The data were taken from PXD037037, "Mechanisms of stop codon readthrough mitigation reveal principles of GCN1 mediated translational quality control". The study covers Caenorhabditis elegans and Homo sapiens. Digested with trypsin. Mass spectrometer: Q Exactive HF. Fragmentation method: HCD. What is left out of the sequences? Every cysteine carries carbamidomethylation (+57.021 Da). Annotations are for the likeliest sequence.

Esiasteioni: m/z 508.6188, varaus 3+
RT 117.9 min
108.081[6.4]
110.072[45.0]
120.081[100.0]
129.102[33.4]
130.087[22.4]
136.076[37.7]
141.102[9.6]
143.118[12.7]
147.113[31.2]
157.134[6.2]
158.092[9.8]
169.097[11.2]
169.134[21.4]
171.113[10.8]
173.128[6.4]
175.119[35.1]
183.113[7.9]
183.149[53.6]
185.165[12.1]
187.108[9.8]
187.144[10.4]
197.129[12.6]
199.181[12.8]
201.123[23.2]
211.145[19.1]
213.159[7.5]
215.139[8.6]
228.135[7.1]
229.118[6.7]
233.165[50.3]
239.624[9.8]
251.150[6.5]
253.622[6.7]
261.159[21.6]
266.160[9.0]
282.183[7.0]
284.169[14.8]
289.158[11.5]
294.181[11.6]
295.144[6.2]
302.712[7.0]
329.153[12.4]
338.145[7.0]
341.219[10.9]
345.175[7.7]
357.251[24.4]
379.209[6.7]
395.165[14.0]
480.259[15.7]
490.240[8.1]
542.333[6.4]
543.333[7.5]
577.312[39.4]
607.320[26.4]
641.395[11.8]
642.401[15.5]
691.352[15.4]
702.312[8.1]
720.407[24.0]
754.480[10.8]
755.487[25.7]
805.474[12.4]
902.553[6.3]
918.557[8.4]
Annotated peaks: 175.12 [y1]; 379.21 [y3]; 480.26 [y4]; 577.31 [y5]; 289.16 [y5 2+]; 691.35 [y6]; 338.15 [b3]; 395.17 [b4]; 607.32 [b6]; 720.41 [b7]; 158.09 [y1-NH3]; 490.24 [b5-H2O]; 341.22 [int(LIN)]; 110.07 [Imm-H]; 120.08 [Imm-F]
Ranked matches:
#1 EAHGLVLINPTGFR: very strong, 99%
Modifications: none; Explained intensity: 34%